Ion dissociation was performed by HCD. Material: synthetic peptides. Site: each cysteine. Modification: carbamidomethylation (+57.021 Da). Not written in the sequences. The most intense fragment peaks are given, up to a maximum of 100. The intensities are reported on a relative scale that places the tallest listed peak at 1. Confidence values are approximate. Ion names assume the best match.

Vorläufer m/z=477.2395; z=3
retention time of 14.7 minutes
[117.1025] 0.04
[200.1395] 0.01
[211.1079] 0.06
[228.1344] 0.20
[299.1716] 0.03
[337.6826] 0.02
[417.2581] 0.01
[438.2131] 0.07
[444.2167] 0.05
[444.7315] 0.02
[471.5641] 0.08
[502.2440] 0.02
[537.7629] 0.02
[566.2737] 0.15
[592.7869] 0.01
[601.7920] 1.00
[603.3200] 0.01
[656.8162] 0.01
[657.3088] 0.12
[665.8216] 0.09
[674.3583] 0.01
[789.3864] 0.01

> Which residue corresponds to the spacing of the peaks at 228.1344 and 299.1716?
The spacing of 71.0372 matches alanine (A), whose residue mass is 71.0371.

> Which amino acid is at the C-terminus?
It is lysine (K).

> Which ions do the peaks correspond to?
417.2581 y(3) +NRK, 603.3200 y(5) +AD, 674.3583 y(6) +A, 337.6826 y(6)^2, 789.3864 y(7) +D, 444.7315 y(8)^2 +V, 502.2440 y(9)^2 +D, 537.7629 y(10)^2 +A, 566.2737 y(11)^2 +G, 601.7920 y(12)^2 +A, 665.8216 y(13)^2 +Q, 444.2167 y(13)^3, 228.1344 b(2) +VQ, 299.1716 b(3) +A, 592.7869 y(12)-18^2, 656.8162 y(13)-18^2, 657.3088 y(13)-17^2, 211.1079 b(2)-17, 200.1395 a(2), 471.5641 prec-17^3

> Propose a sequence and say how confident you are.
VQAGADVDAADNRK
ID confidence: very strong